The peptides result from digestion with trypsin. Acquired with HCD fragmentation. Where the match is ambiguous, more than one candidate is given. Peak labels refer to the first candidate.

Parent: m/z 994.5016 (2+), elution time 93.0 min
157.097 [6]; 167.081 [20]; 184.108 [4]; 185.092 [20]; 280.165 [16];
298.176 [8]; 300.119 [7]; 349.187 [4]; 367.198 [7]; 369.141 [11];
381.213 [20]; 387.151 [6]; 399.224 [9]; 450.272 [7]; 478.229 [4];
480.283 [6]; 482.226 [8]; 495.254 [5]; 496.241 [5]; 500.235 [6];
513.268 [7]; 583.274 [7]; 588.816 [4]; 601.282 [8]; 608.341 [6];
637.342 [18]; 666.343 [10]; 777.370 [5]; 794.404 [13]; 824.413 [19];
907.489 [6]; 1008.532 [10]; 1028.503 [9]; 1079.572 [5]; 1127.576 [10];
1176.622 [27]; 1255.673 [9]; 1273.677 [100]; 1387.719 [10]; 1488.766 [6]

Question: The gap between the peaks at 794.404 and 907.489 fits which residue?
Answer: gap=113.085; residue=leucine or isoleucine (L/I); residue mass=113.084

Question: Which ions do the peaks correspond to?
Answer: 450.272 (y4); 666.343 (y6 +TD); 794.404 (y7 +Q); 907.489 (y8 +I); 1008.532 (y9 +T); 1079.572 (y10 +A); 1176.622 (y11 +P); 588.816 (y11++); 1273.677 (y12 +P); 637.342 (y12++); 1387.719 (y13 +N); 1488.766 (y14 +T); 300.119 (b3 +SDP); 387.151 (b4 +S); 500.235 (b5 +L); 601.282 (b6 +T); 777.370 (y7-NH3); 1255.673 (y12-H2O); 369.141 (b4-H2O); 482.226 (b5-H2O); 583.274 (b6-H2O); 157.097 (internal PS-CO); 167.081 (internal PS-H2O); 185.092 (internal PS); 280.165 (internal PSL-H2O); 298.176 (internal PSL); 367.198 (internal PPAT); 399.224 (internal PSLT); 480.283 (internal PPATI); 513.268 (internal PSLTN); 608.341 (internal PPATIQ)

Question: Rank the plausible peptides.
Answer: SDPSLTNPPATIQTDGFVK (confidence 0.98)